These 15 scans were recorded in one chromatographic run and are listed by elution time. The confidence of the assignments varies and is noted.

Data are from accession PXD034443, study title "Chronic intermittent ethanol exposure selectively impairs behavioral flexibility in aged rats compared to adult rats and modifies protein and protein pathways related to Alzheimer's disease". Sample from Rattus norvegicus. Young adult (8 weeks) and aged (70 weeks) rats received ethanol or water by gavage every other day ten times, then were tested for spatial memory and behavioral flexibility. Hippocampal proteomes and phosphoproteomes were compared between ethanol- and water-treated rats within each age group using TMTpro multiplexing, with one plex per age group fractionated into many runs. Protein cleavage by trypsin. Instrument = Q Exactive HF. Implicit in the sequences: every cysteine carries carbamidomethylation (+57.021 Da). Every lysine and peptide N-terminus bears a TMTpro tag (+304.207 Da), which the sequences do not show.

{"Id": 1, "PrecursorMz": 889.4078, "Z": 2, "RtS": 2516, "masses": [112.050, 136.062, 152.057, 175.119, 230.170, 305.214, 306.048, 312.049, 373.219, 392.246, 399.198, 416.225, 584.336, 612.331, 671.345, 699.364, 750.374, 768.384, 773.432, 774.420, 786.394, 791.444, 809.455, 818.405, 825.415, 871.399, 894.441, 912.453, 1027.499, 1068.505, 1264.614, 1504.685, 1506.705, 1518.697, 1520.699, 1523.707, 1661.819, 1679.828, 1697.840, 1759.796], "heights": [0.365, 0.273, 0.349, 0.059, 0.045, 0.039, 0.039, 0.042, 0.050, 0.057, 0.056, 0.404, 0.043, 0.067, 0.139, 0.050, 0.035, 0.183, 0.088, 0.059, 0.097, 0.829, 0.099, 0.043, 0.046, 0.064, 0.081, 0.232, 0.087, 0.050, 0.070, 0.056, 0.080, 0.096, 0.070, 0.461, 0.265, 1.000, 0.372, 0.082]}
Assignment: SGYSS[Phospho]PGSPGTPGSR, probability 95%
Precursor error: +0.3 ppm
Peak annotations:
y1: 175.119
tag ion: 305.214
b1: 392.246
y4-NH3: 399.198
y4: 416.225
a3: 584.336
b3: 612.331
y7: 671.345
b4: 699.364
b5-H3PO4: 768.384
y10-H2O: 894.441
y10: 912.453
y12-H3PO4: 1068.505
b11-H3PO4: 1264.614

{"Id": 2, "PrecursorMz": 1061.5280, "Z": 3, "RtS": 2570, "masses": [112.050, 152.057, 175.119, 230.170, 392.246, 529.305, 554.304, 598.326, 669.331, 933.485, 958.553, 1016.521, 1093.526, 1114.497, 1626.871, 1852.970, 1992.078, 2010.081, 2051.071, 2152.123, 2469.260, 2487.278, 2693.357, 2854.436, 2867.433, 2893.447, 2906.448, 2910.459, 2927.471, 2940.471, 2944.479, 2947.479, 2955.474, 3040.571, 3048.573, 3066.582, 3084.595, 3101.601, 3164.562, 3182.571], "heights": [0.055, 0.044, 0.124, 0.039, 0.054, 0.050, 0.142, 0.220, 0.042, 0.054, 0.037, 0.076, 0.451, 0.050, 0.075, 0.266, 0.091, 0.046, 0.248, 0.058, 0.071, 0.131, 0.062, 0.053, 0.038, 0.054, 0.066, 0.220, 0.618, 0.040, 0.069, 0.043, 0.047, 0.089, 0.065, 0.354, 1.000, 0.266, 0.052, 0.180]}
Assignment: SHS[Phospho]PTHTPTPETKPPTEDELHR, probability 99%
Precursor error: -2.2 ppm; Protein match: Regulator of G-protein signaling 7 (Rgs7, P49803)
Peak annotations:
y1: 175.119
b1: 392.246
b2: 529.305
y4: 554.304
b3-H3PO4: 598.326
y5: 669.331
b6-H3PO4: 933.485
int(PTPETK): 958.553
y9: 1093.526
b7-H2O: 1114.497
y11: 1626.871
y13: 1852.970
b13-H3PO4: 1992.078
y15: 2051.071
y16: 2152.123
y19-H2O: 2469.260
y19: 2487.278
y21-H3PO4: 2693.357
precursor: 3182.571

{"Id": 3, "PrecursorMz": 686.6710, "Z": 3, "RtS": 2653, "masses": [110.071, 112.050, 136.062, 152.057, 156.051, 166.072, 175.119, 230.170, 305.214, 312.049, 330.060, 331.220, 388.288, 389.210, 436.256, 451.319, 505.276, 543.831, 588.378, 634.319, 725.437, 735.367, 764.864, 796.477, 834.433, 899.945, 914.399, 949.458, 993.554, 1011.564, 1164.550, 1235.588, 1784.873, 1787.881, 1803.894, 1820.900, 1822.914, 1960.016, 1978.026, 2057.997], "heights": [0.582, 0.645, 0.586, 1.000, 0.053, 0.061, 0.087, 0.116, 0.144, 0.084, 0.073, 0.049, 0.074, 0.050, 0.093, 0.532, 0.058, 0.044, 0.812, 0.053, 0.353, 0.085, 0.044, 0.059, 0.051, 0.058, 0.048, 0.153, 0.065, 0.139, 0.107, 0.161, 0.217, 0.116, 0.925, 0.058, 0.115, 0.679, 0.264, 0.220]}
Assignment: MS[Phospho]ETVDSQAHHK, probability 95%
Precursor error: +0.6 ppm; Protein match: Coiled coil domain containing 88A (Ccdc88a, A0ABK0LW68)
Peak annotations:
immonium H: 110.071
tag ion: 305.214
b1: 436.256
y1: 451.319
b2-H3PO4: 505.276
y2: 588.378
b3-H3PO4: 634.319
y3: 725.437
b4-H3PO4: 735.367
y4: 796.477
b5-H3PO4: 834.433
b5-H2O: 914.399
b6-H3PO4: 949.458
y6-H2O: 993.554
y6: 1011.564
b8-H3PO4: 1164.550
b9-H3PO4: 1235.588
precursor: 2057.997

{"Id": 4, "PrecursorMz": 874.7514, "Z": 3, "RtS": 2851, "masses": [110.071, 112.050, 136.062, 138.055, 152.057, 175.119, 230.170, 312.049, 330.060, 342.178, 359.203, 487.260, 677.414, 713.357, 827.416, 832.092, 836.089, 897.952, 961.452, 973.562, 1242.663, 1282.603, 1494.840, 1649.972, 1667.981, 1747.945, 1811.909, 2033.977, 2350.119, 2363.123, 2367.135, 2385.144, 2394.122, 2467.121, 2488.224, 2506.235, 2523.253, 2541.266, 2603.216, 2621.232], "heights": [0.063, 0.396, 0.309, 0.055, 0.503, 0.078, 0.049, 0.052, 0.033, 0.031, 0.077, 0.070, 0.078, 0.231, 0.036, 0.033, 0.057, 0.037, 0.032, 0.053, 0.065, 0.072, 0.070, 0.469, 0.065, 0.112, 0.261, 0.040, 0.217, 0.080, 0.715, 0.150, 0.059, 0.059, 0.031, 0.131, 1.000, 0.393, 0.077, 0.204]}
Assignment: WLNSHSGRPSTTNS[Phospho]PEQPSR, probability 65%; WLNSHSGRPS[Phospho]TTNSPEQPSR, probability 10%; WLNSHSGRPSTT[Phospho]NSPEQPSR, probability 5%; WLNSHSGRPST[Phospho]TNSPEQPSR, probability 5%
Same sequence; the site is what is uncertain.
Protein match: Phosphatidylinositol-3,5-bisphosphate 3-phosphatase MTMR3 (Mtmr3, Q5PQT2)
Peak annotations under the best match:
immonium H: 110.071
y1: 175.119
y3-NH3: 342.178
y3: 359.203
y4: 487.260
y6: 713.357
b8: 1242.663
y12-H3PO4: 1282.603
b14-H3PO4: 1811.909
y19-H3PO4: 2033.977

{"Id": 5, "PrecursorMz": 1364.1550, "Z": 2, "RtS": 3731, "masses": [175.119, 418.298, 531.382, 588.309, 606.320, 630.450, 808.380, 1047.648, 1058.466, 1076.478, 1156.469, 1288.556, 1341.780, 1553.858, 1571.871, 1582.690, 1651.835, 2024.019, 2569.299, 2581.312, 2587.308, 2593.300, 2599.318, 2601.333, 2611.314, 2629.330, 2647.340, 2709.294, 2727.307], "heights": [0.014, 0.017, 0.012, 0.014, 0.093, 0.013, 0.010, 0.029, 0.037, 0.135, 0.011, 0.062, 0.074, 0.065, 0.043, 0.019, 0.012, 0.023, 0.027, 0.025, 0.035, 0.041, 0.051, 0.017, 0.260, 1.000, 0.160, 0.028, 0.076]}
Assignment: ILVSSSRPQS[Phospho]PDHMSDASVSSR, probability 90%
Precursor error: -2.4 ppm; Protein match: CRACD like (Cracdl, A0A8I6AQQ3)
Peak annotations:
y1: 175.119
b1: 418.298
b2: 531.382
y6-H2O: 588.309
y6: 606.320
b3: 630.450
y8: 808.380
b7: 1047.648
y10-H2O: 1058.466
y10: 1076.478
y12: 1288.556
b10-H3PO4: 1341.780
b12-H3PO4: 1553.858
y15-H3PO4: 1582.690
b12: 1651.835
b16-H3PO4: 2024.019
precursor: 2727.307

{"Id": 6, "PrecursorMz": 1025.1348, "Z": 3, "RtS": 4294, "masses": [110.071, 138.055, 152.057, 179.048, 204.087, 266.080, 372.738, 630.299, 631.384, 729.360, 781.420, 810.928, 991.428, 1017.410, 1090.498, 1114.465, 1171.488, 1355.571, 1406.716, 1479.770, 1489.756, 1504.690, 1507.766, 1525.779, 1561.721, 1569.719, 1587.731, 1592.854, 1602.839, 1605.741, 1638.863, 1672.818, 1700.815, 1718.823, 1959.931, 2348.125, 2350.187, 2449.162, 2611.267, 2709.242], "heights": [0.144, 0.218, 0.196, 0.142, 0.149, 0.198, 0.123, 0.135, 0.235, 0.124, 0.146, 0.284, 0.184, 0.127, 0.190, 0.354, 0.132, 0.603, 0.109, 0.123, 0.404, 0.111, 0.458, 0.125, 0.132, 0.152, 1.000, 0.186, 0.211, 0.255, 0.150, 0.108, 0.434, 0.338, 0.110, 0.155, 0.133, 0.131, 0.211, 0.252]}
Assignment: SRT[Phospho]LSQSSESGTLPSGPPGHTMEVSC, probability 65%; S[Phospho]RTLSQSSESGTLPSGPPGHTMEVSC, probability 30%
Same sequence; the site is what is uncertain.
Protein match: Protein NDRG2 (Ndrg2, Q8VBU2)
Peak annotations under the best match:
immonium H: 110.071
y1: 179.048
y2: 266.080
b4-H3PO4(2+): 372.738
b3-H3PO4: 631.384
b3: 729.360
b13-H3PO4(2+): 810.928
y9: 1017.410
y10: 1114.465
y11: 1171.488
y13: 1355.571
b11-H3PO4: 1406.716
b11: 1504.690
b12-H3PO4: 1507.766
b12-H2O: 1587.731
b12: 1605.741
b13-H2O: 1700.815
b13: 1718.823
b16: 1959.931
b20: 2348.125
b21: 2449.162
b23-H3PO4: 2611.267
b23: 2709.242

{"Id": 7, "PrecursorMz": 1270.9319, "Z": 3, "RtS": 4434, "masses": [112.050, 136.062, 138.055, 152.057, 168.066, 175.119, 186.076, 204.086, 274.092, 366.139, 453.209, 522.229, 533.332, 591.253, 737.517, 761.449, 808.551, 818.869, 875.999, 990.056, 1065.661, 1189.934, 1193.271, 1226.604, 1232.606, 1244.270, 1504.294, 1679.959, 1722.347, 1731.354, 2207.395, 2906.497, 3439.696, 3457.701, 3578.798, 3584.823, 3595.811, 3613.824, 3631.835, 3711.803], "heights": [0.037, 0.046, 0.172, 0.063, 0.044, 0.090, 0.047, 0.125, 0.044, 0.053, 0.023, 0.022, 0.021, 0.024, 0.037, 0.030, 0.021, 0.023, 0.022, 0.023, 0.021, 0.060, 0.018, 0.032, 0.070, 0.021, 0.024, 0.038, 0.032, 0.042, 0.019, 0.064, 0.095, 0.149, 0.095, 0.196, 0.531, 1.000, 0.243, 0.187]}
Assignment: KAEGAALSNATGAVESTS[Phospho]QAGDRGSVSS[Phospho]YDR, probability 15%; KAEGAALSNATGAVESTSQAGDRGSVS[Phospho]S[Phospho]YDR, probability 15%; KAEGAALSNATGAVESTSQAGDRGS[Phospho]VSS[Phospho]YDR, probability 15%; KAEGAALSNATGAVES[Phospho]TSQAGDRGSVSS[Phospho]YDR, probability 15%
Same sequence; the site is what is uncertain.
Peak annotations under the best match:
y1: 175.119
y3: 453.209
y4-H3PO4: 522.229
b5(2+): 533.332
b1: 737.517
b10(2+): 761.449
b2: 808.551
b13(2+): 875.999
b15(2+): 990.056
b5: 1065.661
b12: 1679.959

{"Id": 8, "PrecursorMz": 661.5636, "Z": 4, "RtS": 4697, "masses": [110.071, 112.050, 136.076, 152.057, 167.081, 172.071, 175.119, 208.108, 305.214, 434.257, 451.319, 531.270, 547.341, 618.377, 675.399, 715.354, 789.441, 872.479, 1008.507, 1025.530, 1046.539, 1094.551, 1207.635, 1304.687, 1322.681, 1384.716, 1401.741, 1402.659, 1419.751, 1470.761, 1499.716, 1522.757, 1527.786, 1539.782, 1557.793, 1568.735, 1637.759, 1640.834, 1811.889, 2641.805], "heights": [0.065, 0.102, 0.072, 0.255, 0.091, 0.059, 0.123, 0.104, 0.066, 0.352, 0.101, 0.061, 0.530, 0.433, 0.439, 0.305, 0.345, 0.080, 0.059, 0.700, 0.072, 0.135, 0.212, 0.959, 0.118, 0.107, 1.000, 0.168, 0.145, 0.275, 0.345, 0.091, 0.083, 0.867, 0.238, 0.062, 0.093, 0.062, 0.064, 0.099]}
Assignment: ELAGNTSS[Phospho]PPLS[Phospho]PGRPSPMQR, probability 90%
Precursor error: +0.1 ppm; Protein match: BCL11 transcription factor A (Bcl11a, A0A8I6ATN1)
Peak annotations:
int(GN): 172.071
y1: 175.119
tag ion: 305.214
b1: 434.257
y4: 531.270
b2: 547.341
b3: 618.377
b4: 675.399
y6: 715.354
b5: 789.441
b6-H2O: 872.479
y9-NH3: 1008.507
y9: 1025.530
b8-H3PO4: 1046.539
y10-H3PO4: 1094.551
y11-H3PO4: 1207.635
y12-H3PO4: 1304.687
y13-H3PO4: 1401.741
y12: 1402.659
y13: 1499.716
y14-H3PO4: 1568.735

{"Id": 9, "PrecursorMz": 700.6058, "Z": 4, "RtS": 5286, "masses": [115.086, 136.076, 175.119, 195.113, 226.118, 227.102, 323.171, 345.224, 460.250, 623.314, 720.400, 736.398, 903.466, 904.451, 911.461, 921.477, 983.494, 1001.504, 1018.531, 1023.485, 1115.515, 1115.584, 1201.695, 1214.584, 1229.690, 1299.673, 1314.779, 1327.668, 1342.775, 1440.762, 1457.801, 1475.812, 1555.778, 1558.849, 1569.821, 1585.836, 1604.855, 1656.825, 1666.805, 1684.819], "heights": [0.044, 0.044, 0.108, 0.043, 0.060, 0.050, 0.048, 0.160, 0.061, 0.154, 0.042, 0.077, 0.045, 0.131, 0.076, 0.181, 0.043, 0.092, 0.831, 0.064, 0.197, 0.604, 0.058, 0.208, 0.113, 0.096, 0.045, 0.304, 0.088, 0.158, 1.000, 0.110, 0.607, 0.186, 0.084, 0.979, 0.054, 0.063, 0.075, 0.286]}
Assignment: SRS[Phospho]ERDVLLDEPPQGLYDAVR, probability 55%; S[Phospho]RSERDVLLDEPPQGLYDAVR, probability 40%
Same sequence; the site is what is uncertain.
Protein match: Vesicular acetylcholine transporter (Slc18a3, Q62666)
Peak annotations under the best match:
immonium Y: 136.076
y1: 175.119
int(PP): 195.113
int(PQ): 226.118
int(EP): 227.102
int(PPQ): 323.171
y3: 345.224
y4: 460.250
y5: 623.314
y6: 736.398
y8-H2O: 903.466
y8-NH3: 904.451
y8: 921.477
y9-NH3: 1001.504
y9: 1018.531
b6: 1115.515
y10: 1115.584
b7: 1214.584
b8-H3PO4: 1229.690
a8: 1299.673
b8: 1327.668
b9-H3PO4: 1342.775
b9: 1440.762
b10-H3PO4: 1457.801
b10: 1555.778
a11: 1656.825
b11-H2O: 1666.805
b11: 1684.819

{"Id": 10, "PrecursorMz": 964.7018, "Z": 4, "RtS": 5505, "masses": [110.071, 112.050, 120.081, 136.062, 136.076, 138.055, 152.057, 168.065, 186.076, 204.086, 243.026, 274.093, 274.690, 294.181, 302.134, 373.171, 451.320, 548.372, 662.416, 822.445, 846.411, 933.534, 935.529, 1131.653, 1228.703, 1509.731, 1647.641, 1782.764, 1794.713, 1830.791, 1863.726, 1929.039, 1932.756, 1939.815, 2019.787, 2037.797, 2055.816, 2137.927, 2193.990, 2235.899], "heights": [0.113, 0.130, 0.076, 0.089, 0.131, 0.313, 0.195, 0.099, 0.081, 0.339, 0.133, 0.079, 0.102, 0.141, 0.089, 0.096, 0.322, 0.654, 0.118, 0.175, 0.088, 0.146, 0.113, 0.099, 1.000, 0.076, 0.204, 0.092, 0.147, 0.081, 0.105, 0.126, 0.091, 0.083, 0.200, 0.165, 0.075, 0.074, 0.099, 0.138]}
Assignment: RSSM[Oxidation]SSCGSS[Phospho]GYFSSSPTLSSSPPVLCNPK, probability 20%; RSSM[Oxidation]SSCGS[Phospho]SGYFSSSPTLSSSPPVLCNPK, probability 15%; RSSM[Oxidation]SS[Phospho]CGSSGYFSSSPTLSSSPPVLCNPK, probability 10%; RSSM[Oxidation]SSCGSSGY[Phospho]FSSSPTLSSSPPVLCNPK, probability 10%
Same sequence; the site is what is uncertain.
Peak annotations under the best match:
immonium F: 120.081
immonium Y: 136.076
y2(2+): 274.690
int(PPV): 294.181
int(SSPT): 373.171
y1: 451.320
y2: 548.372
y3: 662.416
y4: 822.445
y5: 935.529
y7: 1131.653
y8: 1228.703
b12: 1647.641
b13: 1794.713
b14-H2O: 1863.726
b16-H2O: 2037.797
b16: 2055.816
b18-H2O: 2235.899

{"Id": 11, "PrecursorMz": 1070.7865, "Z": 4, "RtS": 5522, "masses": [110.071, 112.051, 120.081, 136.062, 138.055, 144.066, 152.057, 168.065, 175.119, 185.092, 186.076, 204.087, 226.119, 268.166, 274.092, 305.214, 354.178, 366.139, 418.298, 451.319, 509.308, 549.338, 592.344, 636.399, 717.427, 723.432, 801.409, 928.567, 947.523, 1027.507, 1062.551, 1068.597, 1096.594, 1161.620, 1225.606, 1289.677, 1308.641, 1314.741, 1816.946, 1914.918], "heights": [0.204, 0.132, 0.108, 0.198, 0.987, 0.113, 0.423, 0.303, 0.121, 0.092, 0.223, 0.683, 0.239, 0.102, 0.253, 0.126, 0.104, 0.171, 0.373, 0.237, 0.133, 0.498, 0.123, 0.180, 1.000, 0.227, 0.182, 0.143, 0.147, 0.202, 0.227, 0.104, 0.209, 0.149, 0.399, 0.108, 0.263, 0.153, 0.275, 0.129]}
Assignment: IMPAPLGTTQPQQENSVGSS[Phospho]PSQTAVQVDSHSGQK, probability 45%; IMPAPLGTTQPQQENS[Phospho]VGSSPSQTAVQVDSHSGQK, probability 15%; IMPAPLGTTQPQQENSVGS[Phospho]SPSQTAVQVDSHSGQK, probability 10%; IMPAPLGTTQPQQENSVGSSPS[Phospho]QTAVQVDSHSGQK, probability 10%
Same sequence; the site is what is uncertain.
Protein match: BICRA like chromatin remodeling complex associated protein (Bicral, A0ABK0L4W7)
Peak annotations under the best match:
immonium H: 110.071
int(PLG): 268.166
tag ion: 305.214
int(QPQ): 354.178
b1: 418.298
y1: 451.319
b2: 549.338
y3: 636.399
b4: 717.427
y4: 723.432
y6: 947.523
y7: 1062.551
y8: 1161.620
y9: 1289.677
b10: 1314.741

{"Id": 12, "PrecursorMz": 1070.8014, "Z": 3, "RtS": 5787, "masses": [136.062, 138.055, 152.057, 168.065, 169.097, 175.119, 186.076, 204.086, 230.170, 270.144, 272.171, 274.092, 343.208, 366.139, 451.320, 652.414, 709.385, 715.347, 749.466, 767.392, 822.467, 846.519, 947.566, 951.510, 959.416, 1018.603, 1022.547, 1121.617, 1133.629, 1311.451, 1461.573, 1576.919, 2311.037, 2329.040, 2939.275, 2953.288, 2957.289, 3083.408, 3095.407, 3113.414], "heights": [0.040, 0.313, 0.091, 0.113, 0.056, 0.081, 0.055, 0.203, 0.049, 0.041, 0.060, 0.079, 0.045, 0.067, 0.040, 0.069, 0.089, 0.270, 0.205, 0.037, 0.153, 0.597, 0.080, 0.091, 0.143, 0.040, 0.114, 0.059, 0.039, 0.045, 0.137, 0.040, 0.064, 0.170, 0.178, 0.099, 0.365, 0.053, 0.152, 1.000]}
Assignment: EQFLEAVTVSAGDEEEDEDGS[Phospho]REER, probability 90%
Precursor error: -0.7 ppm; Protein match: Sodium/calcium exchanger 2 (Slc8a2, P48768)
Peak annotations:
y1: 175.119
b3: 709.385
y6-H3PO4: 715.347
b4: 822.467
b5: 951.510
y8-H3PO4: 959.416
b6: 1022.547
b7: 1121.617
y12-H3PO4: 1461.573

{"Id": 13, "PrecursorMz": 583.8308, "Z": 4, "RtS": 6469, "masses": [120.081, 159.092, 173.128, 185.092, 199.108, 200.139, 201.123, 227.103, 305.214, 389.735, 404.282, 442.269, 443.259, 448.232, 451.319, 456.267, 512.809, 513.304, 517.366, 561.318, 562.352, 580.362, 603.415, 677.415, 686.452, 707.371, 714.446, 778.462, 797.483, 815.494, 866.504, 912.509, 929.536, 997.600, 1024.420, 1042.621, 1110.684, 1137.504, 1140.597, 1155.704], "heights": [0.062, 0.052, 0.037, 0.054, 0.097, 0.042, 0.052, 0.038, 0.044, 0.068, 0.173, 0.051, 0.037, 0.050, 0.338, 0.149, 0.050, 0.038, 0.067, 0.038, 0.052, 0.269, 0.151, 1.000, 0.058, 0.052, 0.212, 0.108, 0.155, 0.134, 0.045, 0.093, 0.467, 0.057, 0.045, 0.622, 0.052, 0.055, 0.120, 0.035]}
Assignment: VIS[Phospho]QTNLITTVTPEK, probability 80%; VISQT[Phospho]NLITTVTPEK, probability 15%
Same sequence; the site is what is uncertain.
Peak annotations under the best match:
int(TV-CO): 173.128
int(TP): 199.108
int(TV): 201.123
int(PE): 227.103
tag ion: 305.214
y4(2+): 389.735
b1: 404.282
int(TNLI): 442.269
y1: 451.319
b2: 517.366
y2-H2O: 562.352
y2: 580.362
y3: 677.415
b4-H3PO4: 714.446
y4: 778.462
b5-H3PO4: 815.494
b6-H3PO4: 929.536
b7-H3PO4: 1042.621
b7: 1140.597
b8-H3PO4: 1155.704

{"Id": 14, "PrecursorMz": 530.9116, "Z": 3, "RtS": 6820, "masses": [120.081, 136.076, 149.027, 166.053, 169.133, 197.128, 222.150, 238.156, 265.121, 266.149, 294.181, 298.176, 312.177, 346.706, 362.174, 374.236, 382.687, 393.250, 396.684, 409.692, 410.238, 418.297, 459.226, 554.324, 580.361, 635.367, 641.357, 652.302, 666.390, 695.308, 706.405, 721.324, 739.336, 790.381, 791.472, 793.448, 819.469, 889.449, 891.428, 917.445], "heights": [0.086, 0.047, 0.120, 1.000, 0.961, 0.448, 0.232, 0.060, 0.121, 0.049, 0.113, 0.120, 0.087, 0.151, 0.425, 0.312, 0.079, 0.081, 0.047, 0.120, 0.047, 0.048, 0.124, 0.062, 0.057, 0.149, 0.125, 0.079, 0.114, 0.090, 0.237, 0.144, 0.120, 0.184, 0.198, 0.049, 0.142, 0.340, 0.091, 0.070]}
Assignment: S[Phospho]PTS[Phospho]PVPVPVM[Oxidation], probability 60%; S[Phospho]PT[Phospho]SPVPVPVM[Oxidation], probability 30%
Same sequence; the site is what is uncertain.
Protein match: Protein kinase C gamma type (Prkcg, P63319)
Peak annotations under the best match:
y1: 166.053
y2: 265.121
int(PVP): 294.181
y3-CH4SO: 298.176
y3: 362.174
int(PVPV): 393.250
b3-H2O: 652.302
b4-H3PO4: 739.336

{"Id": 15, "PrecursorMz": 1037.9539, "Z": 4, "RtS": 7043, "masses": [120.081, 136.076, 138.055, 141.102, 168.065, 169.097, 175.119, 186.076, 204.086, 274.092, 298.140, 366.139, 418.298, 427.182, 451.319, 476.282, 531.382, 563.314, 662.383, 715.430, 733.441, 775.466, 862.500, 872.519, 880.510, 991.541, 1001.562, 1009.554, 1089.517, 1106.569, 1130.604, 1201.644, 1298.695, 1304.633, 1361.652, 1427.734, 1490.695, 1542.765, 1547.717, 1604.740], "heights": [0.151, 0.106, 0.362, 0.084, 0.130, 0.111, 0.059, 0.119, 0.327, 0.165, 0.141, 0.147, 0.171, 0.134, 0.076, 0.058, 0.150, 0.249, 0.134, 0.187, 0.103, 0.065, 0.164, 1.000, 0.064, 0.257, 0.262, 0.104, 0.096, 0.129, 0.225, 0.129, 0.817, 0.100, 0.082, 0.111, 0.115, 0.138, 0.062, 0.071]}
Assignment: LIS[Phospho]DFEDTDGEGGAYT[Phospho]DNELDEPAEEPLVSSITR, probability 35%; LIS[Phospho]DFEDT[Phospho]DGEGGAYTDNELDEPAEEPLVSSITR, probability 35%; LIS[Phospho]DFEDTDGEGGAY[Phospho]TDNELDEPAEEPLVSSITR, probability 20%
Same sequence; the site is what is uncertain.
Peak annotations under the best match:
immonium F: 120.081
immonium Y: 136.076
int(PA-CO): 141.102
int(PA): 169.097
y1: 175.119
int(EPA): 298.140
b1: 418.298
int(EPAE): 427.182
y4: 476.282
b2: 531.382
y5: 563.314
y6: 662.383
b4-H3PO4: 715.430
y7: 775.466
b5-H3PO4: 862.500
y8: 872.519
b6-H3PO4: 991.541
y9: 1001.562
b6: 1089.517
b7-H3PO4: 1106.569
y10: 1130.604
y11: 1201.644
y12: 1298.695
y13: 1427.734
y14: 1542.765